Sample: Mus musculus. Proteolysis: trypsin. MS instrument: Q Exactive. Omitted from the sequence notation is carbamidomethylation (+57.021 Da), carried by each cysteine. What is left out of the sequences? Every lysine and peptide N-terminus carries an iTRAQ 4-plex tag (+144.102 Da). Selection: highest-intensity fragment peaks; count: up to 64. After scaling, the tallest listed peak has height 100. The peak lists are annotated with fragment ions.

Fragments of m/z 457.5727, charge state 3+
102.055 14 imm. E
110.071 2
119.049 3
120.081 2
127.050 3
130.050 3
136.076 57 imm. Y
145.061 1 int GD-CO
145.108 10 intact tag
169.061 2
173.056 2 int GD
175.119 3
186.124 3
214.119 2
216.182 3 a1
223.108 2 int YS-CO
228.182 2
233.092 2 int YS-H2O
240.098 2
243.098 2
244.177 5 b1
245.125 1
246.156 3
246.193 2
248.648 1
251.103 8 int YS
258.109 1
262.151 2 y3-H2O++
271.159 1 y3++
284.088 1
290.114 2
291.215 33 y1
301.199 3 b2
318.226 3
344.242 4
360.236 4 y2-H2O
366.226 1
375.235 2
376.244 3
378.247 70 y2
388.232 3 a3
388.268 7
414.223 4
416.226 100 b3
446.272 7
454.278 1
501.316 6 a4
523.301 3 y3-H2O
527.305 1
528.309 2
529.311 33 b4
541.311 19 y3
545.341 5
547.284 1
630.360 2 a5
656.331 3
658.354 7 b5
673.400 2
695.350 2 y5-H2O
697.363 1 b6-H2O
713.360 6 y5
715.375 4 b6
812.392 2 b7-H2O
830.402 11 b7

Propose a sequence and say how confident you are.
VGDLEGDYSK, 99%

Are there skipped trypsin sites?
No missed sites.

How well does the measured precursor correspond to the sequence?
By calculation the m/z is 457.5729, which means an error of -0.5 ppm.

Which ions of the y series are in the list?
y1, y2, y3 and y5.